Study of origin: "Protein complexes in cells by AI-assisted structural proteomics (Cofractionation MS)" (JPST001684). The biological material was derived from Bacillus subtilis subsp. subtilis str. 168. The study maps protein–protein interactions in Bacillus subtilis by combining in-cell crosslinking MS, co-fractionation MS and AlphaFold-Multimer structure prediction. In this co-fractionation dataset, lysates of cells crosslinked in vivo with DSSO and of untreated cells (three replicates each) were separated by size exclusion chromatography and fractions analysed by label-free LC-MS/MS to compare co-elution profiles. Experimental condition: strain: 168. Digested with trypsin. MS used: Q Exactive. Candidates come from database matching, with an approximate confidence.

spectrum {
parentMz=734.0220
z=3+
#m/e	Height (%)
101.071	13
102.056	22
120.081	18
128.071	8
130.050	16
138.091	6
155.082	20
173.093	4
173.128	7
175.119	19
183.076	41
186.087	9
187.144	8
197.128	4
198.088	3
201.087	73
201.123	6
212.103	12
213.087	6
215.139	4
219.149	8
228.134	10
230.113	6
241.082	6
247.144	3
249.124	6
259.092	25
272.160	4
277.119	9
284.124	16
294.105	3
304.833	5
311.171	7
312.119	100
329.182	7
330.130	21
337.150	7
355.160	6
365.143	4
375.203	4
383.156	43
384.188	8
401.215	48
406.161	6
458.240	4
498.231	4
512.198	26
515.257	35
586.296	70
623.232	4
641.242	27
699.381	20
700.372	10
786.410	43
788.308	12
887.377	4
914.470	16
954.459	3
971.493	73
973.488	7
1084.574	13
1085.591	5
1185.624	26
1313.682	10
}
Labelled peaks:
ion	m/z
Imm-Q	101.07
Imm-E	102.06
Imm-F	120.08
a2	155.08
internal AE-CO	173.09
internal SL-CO	173.13
y1	175.12
b2	183.08
internal GQ	186.09
internal TL-CO	187.14
internal TL-H2O	197.13
internal AE	201.09
internal SL	201.12
internal NP	212.10
internal TL	215.14
internal FV-CO	219.15
internal VQ	228.13
internal QT	230.11
internal EE-H2O	241.08
internal FV	247.14
internal EF-CO	249.12
internal EE	259.09
internal TLG	272.16
internal EF	277.12
a3	284.12
b3-H2O	294.11
internal VQT-H2O	311.17
b3	312.12
internal VQT	329.18
internal EAE	330.13
a4	355.16
b4-H2O	365.14
internal FVQ	375.20
b4	383.16
y3-NH3	384.19
y3	401.22
internal EEF	406.16
y4-NH3	498.23
b5	512.20
y4	515.26
y5	586.30
b6-H2O	623.23
b6	641.24
y6	699.38
y7	786.41
b7	788.31
b8	887.38
y8	914.47
y9-NH3	954.46
y9	971.49
y10	1084.57
y11	1185.62
y12	1313.68
Leading candidate: (-17.03)-QAEAEEFVQTLGQSLANPER - 99%
Error: -0.1 ppm
Bond coverage: 17 of 19
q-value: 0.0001
Source protein: Purine biosynthesis transcriptional repressor PurR (purR, P37551)
Residues: 77-96
Species: Bacillus subtilis
Measured neutral mass: 2199.044 Da